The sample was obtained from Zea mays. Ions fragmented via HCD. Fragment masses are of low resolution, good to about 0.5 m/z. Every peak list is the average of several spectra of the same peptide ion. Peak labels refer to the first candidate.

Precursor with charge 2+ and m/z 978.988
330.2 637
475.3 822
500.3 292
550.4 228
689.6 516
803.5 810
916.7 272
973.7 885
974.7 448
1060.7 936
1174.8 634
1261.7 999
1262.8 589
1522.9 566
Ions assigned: 330.2: b(3)-H2O+; 475.3: y(5)+; 689.6: y(7)+; 803.5: y(8)+; 916.7: y(9)+; 973.7: y(10)+; 974.7: y(10)+ iso1; 1060.7: y(11)+; 1174.8: y(12)+; 1261.7: y(13)+; 1262.8: y(13)+ iso1; 1522.9: y(15)+
ID: FSLSTC[Carbamidomethyl]SNSGLNLTATGVK [high]
Order not fixed by the main ion series: F1-S4, T5-C6, L13-T14, A15-K19